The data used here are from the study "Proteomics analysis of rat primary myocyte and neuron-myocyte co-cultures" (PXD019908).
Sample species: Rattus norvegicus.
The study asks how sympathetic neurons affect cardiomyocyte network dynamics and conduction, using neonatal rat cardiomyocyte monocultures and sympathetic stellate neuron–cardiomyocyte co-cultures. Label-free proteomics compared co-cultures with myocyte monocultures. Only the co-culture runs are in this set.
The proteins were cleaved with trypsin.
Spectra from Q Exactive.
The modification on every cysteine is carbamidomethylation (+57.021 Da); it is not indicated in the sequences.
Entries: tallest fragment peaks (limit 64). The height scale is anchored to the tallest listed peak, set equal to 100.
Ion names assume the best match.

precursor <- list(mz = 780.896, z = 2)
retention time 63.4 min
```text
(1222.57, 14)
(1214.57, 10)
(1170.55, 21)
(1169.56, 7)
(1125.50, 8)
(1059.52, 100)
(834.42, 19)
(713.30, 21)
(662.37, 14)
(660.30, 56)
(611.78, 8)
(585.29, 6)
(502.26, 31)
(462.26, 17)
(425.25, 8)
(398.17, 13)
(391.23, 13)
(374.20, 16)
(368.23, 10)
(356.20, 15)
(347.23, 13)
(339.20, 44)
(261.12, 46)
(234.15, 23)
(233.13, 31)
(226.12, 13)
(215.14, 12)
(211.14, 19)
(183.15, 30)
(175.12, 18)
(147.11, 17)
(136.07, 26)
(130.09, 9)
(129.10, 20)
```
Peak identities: 129.10 -> y1-18 | 130.09 -> y1-17 | 136.07 -> imm Y | 147.11 -> y1 | 183.15 -> internal-PI-28 | 211.14 -> internal-PI | 226.12 -> internal-QP | 233.13 -> a2 | 234.15 -> y2 | 261.12 -> b2 | 339.20 -> internal-PIQ | 347.23 -> y3 | 356.20 -> b3-18 | 374.20 -> b3 | 398.17 -> internal-PQGD | 462.26 -> y4 | 502.26 -> b4 | 585.29 -> y11-18^2 | 662.37 -> y6 | 834.42 -> y8 | 1059.52 -> y10 | 1169.56 -> y11-18 | 1170.55 -> y11-17 | 1214.57 -> b11
Peptide candidates:
#1 YPIQPQGDTVDLSK (confidence 99%)
Modified residues: none
Molecular formula: C69H109N17O24
Calculated mass: 1559.7831 Da
Share of listed intensity explained: 77%
Bonds covered: 9 of 13
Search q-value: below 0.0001
Neutral mass: 1559.777 Da